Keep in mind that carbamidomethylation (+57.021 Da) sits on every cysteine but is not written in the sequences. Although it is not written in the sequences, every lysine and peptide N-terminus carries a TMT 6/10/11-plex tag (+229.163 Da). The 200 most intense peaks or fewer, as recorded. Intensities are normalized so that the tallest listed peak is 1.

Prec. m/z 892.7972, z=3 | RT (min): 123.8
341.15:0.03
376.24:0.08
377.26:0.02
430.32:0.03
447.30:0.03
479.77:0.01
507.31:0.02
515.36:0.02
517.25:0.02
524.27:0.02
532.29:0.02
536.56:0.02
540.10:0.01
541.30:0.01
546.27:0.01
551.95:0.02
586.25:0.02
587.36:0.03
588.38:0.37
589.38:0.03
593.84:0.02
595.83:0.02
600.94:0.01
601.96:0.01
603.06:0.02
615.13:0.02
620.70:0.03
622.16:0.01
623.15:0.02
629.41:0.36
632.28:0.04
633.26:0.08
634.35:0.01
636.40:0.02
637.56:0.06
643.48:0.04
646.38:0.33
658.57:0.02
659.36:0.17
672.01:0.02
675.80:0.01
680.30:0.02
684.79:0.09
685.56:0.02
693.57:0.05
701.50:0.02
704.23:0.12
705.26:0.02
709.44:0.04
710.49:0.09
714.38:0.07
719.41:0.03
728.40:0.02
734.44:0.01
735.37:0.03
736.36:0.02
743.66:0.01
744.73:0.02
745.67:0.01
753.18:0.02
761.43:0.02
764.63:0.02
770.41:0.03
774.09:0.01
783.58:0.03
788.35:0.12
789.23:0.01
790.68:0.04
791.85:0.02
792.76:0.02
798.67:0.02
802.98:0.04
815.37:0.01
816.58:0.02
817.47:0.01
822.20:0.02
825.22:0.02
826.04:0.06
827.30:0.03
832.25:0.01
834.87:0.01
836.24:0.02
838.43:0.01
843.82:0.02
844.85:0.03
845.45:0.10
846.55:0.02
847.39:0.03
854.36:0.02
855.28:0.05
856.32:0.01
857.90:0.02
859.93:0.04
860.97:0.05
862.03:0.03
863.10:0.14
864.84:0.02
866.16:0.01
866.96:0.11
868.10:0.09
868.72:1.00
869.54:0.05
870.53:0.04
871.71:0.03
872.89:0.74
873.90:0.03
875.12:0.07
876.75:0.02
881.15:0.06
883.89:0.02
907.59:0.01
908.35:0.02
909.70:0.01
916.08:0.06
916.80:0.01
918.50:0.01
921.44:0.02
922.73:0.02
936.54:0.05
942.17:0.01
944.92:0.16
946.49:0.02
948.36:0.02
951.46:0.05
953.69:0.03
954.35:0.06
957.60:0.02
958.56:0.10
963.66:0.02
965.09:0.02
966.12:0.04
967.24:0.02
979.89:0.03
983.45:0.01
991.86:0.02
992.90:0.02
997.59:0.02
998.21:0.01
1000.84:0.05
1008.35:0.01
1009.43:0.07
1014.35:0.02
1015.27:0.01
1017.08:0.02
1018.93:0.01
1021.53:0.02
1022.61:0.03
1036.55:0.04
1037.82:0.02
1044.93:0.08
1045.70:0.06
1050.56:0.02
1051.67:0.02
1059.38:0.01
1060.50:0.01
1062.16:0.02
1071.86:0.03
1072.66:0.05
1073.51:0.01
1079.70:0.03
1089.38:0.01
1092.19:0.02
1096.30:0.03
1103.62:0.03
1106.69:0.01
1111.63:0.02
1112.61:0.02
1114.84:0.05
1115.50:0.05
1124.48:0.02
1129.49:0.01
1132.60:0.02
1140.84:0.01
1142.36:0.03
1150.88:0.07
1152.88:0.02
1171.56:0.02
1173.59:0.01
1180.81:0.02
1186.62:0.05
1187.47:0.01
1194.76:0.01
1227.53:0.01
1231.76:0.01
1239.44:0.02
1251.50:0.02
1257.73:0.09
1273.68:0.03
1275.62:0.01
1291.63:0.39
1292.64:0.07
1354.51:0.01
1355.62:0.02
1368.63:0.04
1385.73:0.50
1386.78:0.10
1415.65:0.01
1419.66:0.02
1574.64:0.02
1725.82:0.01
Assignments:
y1 376.24
y1 isotope 377.26
b3 515.36
y3 588.38
y3 isotope 589.38
b10^2 629.41
b4 643.48
y9^2 646.38
y4 659.36
b11-18^2 or b11-17^2 684.79
y10^2 710.49
b5 714.38
y5-18 770.41
y5 788.35
y5 isotope 789.23
y12^2 802.98
b6 845.45
b6 isotope 846.55
y13^2 859.93
b15^2 944.92
y6 951.46
b7 958.56
b9 1186.62
b9 isotope 1187.47
b10 1257.73
y9 1291.63
y9 isotope 1292.64
b11 1385.73
b11 isotope 1386.78
y10 1419.66
Best match: TLAQAMLNNAQPDQYEAPDK
Probability correct: 99%
Mods: only the fixed ones; Molecular formula: C110[13C]8H188N28[15N]2O38S; Monoisotopic mass: 2675.3631 Da; Matched intensity: 36%; Protein's organism: Homo sapiens

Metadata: This one is from Homo sapiens. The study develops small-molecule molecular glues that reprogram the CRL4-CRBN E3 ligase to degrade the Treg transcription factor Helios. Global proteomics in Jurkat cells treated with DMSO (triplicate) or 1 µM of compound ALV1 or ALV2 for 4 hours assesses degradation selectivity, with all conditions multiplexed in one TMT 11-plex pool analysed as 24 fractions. Conditions of this sample: run type: fraction series; strain: Jurkat; material: cells; health: T-cell acute lymphoblastic leukemia cell line; time: 4 hours; tmt channels: vehicle (DMSO) x3, ALV1 1 µM, ALV2 1 µM; fraction: 3. Proteins were digested with trypsin. Mass spectrometer Orbitrap Fusion Lumos, fragmentation CID. Fragments were measured at unit resolution, so match them within 0.5 m/z.